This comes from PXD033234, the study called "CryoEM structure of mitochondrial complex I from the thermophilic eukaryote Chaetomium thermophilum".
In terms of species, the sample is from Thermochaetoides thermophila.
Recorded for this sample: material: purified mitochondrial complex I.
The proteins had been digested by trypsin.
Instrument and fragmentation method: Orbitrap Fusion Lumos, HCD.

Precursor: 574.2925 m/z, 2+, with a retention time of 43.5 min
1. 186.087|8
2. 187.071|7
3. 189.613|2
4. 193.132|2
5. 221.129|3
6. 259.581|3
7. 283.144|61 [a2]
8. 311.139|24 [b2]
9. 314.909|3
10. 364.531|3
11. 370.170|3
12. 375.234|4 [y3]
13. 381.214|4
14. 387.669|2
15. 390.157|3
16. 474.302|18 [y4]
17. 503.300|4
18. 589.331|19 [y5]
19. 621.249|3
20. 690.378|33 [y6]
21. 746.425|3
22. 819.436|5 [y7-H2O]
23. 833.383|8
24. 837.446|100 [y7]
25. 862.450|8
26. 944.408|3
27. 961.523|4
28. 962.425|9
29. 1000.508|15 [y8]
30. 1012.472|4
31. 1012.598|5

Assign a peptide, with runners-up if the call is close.
FYFTDVISR
Confidence: 0.99

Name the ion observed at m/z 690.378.
Ion y6 is the peak at m/z 690.378: the last 6 residues (TDVISR), charge 1+.